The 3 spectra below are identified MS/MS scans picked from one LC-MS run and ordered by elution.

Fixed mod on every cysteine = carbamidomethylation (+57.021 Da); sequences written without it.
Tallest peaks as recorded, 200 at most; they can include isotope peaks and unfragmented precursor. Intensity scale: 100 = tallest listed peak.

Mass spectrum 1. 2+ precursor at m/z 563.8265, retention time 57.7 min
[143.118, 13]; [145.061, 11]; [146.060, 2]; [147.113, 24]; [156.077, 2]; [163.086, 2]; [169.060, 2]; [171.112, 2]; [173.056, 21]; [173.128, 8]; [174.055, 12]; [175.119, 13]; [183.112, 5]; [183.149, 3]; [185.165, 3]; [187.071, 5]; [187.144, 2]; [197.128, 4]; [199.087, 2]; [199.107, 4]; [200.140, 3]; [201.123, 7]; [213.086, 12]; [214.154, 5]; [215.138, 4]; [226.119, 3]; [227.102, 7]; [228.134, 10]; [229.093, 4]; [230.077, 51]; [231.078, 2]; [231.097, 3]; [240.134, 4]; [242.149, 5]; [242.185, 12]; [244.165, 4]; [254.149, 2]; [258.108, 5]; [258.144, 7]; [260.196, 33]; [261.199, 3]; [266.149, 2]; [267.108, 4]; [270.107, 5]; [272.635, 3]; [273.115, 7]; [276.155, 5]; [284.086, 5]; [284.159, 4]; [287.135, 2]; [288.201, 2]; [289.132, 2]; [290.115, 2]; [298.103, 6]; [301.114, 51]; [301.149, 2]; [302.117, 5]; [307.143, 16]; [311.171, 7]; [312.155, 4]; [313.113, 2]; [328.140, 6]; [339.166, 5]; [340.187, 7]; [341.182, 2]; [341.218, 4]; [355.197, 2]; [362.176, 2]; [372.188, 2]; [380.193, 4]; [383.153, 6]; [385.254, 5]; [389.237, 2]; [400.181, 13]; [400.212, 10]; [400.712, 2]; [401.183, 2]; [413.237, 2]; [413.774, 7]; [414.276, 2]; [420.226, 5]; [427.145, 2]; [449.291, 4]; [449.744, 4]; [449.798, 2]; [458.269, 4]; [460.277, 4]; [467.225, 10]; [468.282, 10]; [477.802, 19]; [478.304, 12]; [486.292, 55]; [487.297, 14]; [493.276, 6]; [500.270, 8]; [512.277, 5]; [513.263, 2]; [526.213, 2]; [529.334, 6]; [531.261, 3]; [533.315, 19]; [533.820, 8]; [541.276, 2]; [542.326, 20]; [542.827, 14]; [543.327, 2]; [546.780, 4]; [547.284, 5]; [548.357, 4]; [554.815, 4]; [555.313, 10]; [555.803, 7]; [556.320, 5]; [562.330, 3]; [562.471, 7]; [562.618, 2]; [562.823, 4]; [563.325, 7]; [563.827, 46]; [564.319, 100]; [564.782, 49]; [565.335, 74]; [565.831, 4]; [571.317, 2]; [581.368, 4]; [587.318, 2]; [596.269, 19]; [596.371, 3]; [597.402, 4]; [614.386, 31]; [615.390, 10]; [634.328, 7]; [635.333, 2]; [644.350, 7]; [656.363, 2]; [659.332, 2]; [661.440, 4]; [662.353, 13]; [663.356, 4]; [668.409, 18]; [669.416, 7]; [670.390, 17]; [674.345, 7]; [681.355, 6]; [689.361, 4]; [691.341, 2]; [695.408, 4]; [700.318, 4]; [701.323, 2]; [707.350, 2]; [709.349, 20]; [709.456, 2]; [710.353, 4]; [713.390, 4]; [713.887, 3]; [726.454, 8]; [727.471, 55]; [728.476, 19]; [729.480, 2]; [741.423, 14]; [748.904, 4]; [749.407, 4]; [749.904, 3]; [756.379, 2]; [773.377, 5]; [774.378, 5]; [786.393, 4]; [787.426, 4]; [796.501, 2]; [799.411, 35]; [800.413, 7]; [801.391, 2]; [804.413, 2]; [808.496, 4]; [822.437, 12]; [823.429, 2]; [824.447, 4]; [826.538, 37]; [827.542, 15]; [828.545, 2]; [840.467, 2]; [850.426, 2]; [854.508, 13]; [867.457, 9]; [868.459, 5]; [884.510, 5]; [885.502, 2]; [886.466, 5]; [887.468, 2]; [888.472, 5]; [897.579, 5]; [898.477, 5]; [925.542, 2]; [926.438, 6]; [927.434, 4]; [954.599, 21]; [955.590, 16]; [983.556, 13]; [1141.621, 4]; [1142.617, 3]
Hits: {"[Carbamyl]-EGAVLKPELK": 0.99}
Molecular formula: C50H87N13O16; Calculated mass: 1125.6394 Da; Observed mass: 1125.638 Da
Peak assignments:
143.118	int AV-CO
145.061	a1
147.113	y1
171.112	int AV
173.056	b1
199.107	int PE-CO
227.102	int PE
228.134	int GAV
230.077	b2
231.078	b2 13C
242.185	y2-H2O
260.196	y2
261.199	y2 13C
301.114	b3
302.117	b3 13C
340.187	int PEL
341.218	int GAVL
355.197	int KPE
372.188	a4
389.237	y3
400.181	b4
401.183	b4 13C
413.774	y7²⁺
414.276	y7²⁺ 13C
449.291	y8²⁺
468.282	y4-H2O
477.802	y9²⁺
478.304	y9²⁺ 13C
486.292	y4
487.297	y4 13C
513.263	b5
554.815	precursor-H2O²⁺
555.313	precursor-NH3²⁺
563.827	precursor²⁺
596.371	y5-H2O
614.386	y5
615.390	y5 13C
709.456	y6-H2O
727.471	y6
728.476	y6 13C
729.480	y6 13C2
826.538	y7
827.542	y7 13C
828.545	y7 13C2
850.426	b8-NH3
867.457	b8
868.459	b8 13C
897.579	y8
954.599	y9

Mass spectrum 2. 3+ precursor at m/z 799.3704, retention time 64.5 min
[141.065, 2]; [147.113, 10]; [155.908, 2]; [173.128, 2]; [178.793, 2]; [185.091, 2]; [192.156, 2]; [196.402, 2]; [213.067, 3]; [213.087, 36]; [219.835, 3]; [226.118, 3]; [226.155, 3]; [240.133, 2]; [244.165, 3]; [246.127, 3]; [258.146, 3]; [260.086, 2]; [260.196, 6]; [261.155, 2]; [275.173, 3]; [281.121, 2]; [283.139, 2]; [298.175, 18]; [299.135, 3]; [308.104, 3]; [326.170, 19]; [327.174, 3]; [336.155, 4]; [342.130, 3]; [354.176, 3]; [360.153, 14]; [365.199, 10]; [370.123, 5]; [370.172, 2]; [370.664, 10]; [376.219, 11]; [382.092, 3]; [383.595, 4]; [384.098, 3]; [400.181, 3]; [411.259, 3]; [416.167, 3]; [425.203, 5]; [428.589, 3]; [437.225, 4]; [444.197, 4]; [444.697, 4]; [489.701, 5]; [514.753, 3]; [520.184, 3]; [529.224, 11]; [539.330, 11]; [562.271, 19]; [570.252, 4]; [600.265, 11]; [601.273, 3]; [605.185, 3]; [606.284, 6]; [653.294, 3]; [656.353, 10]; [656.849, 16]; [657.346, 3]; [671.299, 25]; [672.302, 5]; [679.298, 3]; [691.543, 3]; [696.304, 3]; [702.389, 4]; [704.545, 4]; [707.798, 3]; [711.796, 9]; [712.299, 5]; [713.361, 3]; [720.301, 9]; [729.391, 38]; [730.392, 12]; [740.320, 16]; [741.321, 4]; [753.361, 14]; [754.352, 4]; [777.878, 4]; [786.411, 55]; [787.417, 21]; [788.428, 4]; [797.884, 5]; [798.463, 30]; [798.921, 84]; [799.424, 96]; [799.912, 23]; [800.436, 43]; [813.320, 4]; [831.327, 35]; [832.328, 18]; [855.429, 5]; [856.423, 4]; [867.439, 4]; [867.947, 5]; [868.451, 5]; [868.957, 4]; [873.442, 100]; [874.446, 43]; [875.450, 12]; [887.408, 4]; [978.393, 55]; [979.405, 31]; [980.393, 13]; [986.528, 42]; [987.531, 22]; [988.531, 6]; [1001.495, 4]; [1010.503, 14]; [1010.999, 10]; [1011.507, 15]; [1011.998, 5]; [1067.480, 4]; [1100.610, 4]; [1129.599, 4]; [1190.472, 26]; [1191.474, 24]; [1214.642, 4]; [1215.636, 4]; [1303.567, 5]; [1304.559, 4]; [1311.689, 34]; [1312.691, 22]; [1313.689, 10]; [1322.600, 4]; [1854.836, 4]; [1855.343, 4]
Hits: {"[Carbamyl]-M[Oxidation]TSQEAACFPDIISGPQQTQK": 0.90}
Molecular formula: C99H158N28O37S2; Calculated mass: 2395.0784 Da; Observed mass: 2395.089 Da
Peak assignments:
147.113	y1
258.146	y2-NH3
275.173	y2
283.139	int GPQ
326.170	int PDI
327.174	int PDI 13C
354.176	int PQQ
360.153	int FPD
365.199	y6²⁺
370.172	int SGPQ
376.219	y3
400.181	int QEAA
437.225	y8²⁺
520.184	int CFPD
656.353	y12²⁺
656.849	y12²⁺ 13C
657.346	y12²⁺ 13C2
729.391	y6
730.392	y6 13C
786.411	y7
787.417	y7 13C
855.429	y8-H2O
873.442	y8
874.446	y8 13C
875.450	y8 13C2
986.528	y9
987.531	y9 13C
988.531	y9 13C2
1214.642	y11
1215.636	y11 13C
1311.689	y12
1312.691	y12 13C
1313.689	y12 13C2

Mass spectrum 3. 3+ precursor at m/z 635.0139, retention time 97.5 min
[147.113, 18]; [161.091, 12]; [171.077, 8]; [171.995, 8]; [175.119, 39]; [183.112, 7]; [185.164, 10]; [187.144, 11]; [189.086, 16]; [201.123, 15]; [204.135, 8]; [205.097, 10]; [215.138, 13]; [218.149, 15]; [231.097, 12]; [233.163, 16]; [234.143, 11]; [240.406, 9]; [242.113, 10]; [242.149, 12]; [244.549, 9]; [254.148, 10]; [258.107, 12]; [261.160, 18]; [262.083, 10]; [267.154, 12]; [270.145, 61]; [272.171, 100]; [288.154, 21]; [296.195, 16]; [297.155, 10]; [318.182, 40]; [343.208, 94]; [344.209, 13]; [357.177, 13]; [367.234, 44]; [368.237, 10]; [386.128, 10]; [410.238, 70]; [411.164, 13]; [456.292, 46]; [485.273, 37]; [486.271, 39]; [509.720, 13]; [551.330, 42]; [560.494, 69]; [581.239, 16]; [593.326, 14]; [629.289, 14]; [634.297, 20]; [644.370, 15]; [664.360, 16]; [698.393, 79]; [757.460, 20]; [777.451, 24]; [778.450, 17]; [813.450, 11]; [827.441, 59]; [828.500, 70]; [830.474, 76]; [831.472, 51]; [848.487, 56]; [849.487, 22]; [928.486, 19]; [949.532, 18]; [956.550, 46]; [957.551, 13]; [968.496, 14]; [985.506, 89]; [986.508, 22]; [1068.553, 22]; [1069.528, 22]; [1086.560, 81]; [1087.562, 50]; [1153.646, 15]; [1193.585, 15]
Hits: {"TSVLFGLVTGTENQLAPR": 0.99}
Molecular formula: C84H139N23O27; Calculated mass: 1902.0211 Da; Observed mass: 1902.020 Da
Peak assignments:
161.091	a2
171.077	b2-H2O
175.119	y1
183.112	int VT-H2O
189.086	b2
201.123	int VT
205.097	int FG
231.097	int TE
233.163	int LF-CO
242.149	int QL
261.160	int LF
270.145	b3-H2O
272.171	y2
288.154	b3
318.182	int LFG
343.208	y3
344.209	y3 13C
410.238	int QLAP
456.292	y4
698.393	y6
827.441	y7
928.486	y8
985.506	y9
986.508	y9 13C
1068.553	y10-H2O
1069.528	y10-NH3
1086.560	y10
1087.562	y10 13C

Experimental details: The specimen is from Homo sapiens. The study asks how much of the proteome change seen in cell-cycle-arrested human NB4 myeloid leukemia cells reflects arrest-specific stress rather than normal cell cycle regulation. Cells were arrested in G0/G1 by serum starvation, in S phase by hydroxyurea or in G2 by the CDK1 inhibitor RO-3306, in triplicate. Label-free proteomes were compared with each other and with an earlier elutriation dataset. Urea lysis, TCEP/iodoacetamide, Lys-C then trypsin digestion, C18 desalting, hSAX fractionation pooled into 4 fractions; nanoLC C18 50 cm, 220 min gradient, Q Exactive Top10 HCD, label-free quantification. Recorded for this sample: strain: NB4; material: cells; medium: RPMI-1640; method: label-free nanoLC-MS/MS, Q Exactive, Top10 HCD. For digestion, trypsin was used. Fragmentation: HCD.